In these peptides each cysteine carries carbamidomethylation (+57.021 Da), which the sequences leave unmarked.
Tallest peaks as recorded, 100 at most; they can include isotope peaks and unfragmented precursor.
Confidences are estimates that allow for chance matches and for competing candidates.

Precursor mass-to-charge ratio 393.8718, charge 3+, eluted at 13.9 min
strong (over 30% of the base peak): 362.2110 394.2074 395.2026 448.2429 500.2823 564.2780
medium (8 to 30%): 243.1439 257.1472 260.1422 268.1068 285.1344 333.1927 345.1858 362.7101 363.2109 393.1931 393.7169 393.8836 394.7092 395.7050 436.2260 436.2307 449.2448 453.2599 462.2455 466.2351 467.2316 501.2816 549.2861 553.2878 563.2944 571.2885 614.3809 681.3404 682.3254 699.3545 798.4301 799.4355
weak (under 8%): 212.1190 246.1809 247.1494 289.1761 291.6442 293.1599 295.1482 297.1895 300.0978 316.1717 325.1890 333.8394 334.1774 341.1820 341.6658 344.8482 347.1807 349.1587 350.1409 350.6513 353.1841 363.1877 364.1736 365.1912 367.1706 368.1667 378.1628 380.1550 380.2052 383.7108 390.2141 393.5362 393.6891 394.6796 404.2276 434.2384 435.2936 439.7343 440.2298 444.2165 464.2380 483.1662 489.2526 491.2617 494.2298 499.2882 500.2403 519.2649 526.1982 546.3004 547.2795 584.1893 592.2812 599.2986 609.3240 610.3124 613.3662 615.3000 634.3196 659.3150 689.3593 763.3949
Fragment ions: 333.1927 is y2, 434.2384 is y3, 571.2885 is y4, 699.3545 is y5, 798.4301 is y6, 448.2429 is y7 2+, 344.8482 is y8 3+, 285.1344 is b2, 609.3240 is b5, 316.1717 is y2-NH3, 553.2878 is y4-H2O, 681.3404 is y5-H2O, 682.3254 is y5-NH3, 341.1820 is y5-H2O 2+, 341.6658 is y5-NH3 2+, 439.7343 is y7-NH3 2+, 364.1736 is b3-H2O, 592.2812 is b5-NH3, 325.1890 is int(PVQ), 349.1587 is int(QHT-H2O), 365.1912 is int(VQH), 367.1706 is int(QHT), 462.2455 is int(HPVQ), 563.2944 is int(PVQHT), 799.4355 is y6 isotope
Candidate: FHPVQHTWK, confident, 99%
PTMs: none | Elemental formula: C57H78N16O12 | Calculated mass: 1178.5985 Da | Precursor mass error: -4.2 ppm | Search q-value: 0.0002 | Measured neutral mass: 1178.594 Da | Stretches of unproven order: W8-K9

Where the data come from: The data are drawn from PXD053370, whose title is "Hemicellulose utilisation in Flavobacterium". This one is from Flavobacterium sp. F52. Recorded for this sample: strain: DSM2064 (UW101); material: whole cells; medium: minimal A medium with xyloglucan. The digestion used trypsin. Note that the instrument was Orbitrap Fusion.